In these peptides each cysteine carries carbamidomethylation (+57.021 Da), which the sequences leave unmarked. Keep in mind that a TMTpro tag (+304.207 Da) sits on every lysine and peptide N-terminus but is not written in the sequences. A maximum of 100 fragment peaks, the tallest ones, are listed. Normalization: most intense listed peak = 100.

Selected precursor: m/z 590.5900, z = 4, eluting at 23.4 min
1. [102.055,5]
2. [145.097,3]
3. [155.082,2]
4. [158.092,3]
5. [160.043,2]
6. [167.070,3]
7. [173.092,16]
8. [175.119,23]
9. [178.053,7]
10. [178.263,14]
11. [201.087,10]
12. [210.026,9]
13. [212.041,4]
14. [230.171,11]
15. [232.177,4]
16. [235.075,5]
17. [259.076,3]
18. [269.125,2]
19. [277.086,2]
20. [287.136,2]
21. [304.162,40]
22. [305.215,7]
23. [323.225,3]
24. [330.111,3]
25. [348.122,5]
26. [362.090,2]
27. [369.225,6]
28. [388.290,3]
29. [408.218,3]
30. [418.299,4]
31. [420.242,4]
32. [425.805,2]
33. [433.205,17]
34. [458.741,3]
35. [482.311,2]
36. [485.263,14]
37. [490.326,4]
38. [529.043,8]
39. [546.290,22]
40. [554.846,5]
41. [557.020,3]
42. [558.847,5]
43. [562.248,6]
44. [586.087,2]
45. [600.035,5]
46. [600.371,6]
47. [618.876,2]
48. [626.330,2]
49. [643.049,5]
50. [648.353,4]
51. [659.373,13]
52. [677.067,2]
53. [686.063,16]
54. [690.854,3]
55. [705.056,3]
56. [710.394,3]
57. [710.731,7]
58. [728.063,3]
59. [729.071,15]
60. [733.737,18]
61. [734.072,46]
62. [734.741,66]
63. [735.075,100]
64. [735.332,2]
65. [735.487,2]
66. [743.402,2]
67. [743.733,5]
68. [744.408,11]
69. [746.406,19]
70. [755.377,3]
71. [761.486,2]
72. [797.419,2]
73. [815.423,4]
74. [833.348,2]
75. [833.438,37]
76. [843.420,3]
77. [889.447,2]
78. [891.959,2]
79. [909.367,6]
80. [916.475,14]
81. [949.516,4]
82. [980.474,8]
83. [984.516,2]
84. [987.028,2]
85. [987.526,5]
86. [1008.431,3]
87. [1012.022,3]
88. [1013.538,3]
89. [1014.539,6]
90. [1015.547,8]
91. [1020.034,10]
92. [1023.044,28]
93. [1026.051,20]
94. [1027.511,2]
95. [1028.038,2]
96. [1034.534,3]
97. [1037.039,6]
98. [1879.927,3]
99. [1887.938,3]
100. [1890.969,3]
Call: LKEEQKEEEER
Est. probability: 99%
Mods: only the fixed ones
Elemental formula: C83[13C]21H174N20[15N]6O34
Protein match: DDRGK domain-containing protein 1 (Ddrgk1, Q80WW9)
Protein positions: 166-176
Observed mass: 2358.331 Da
Residues whose order the peaks leave open: none
Interpreted peaks:
* 304.162 = y2
* 175.119 = y1
* 433.205 = y3
* 686.063 = b9^3
* 729.071 = b10^3
* 305.215 = whole tag
* 600.371 = b7^3 13C
* 562.248 = y4
* 643.049 = b8^3
* 554.846 = b4^2
* 600.035 = b7^3
* 102.055 = imm. E
* 418.299 = b1
* 490.326 = b3^2
* 158.092 = y1-NH3
* 557.020 = b6^3
* 690.854 = y8^2
* 755.377 = y9^2
* 287.136 = y2-NH3
* 626.330 = y7^2
* 425.805 = b2^2
* 586.087 = parent-H2O^4
* 618.876 = b5^2

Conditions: The material is from Mus musculus. Sample details: material: heart. The enzyme used for digestion was trypsin. Run on Orbitrap Fusion Lumos, fragmented with HCD.